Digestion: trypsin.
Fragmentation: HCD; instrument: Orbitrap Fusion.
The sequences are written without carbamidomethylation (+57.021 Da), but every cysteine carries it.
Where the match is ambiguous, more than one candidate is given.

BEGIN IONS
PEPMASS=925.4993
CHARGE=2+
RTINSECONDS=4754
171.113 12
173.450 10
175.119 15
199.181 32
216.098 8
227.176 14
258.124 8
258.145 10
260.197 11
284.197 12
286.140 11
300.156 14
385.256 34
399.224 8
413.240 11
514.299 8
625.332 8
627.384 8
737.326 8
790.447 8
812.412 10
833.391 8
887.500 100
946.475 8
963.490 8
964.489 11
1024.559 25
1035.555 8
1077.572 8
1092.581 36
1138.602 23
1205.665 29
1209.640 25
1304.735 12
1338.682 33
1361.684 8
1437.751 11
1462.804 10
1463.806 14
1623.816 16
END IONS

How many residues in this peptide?
Residues: 16.

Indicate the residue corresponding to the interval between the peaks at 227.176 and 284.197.
Subtraction gives 57.021, which matches the residue mass of glycine (G) (57.021).

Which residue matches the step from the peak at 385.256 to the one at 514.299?
Peak-to-peak difference 129.043; matches glutamate (E), residue mass 129.043.

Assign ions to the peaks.
175.119 is y1 +R; 385.256 is y3 +PI; 514.299 is y4 +E; 627.384 is y5 +L; 790.447 is y6 +Y; 887.500 is y7 +P; 1024.559 is y8 +H; 1138.602 is y9 +N; 1209.640 is y10 +A; 1338.682 is y11 +E; 1437.751 is y12 +V; 1623.816 is y14 +GE; 812.412 is y14^2; 227.176 is b2 +LI; 284.197 is b3 +G; 413.240 is b4 +E; 963.490 is b9; 199.181 is a2; 286.140 is int(GEV); 300.156 is int(IGE); 399.224 is int(IGEV)

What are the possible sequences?
- LIGEVEANHPYLEPIR (0.99)
Probably co-isolated: LGSQGTVLGGGRYDNLLK [z=2] - 171.113 is b2; 258.145 is b3; 260.197 is y2; 1035.555 is y9; 1092.581 is y10; 1205.665 is y11; 1304.735 is y12; 1361.684 is b14; 1462.804 is y14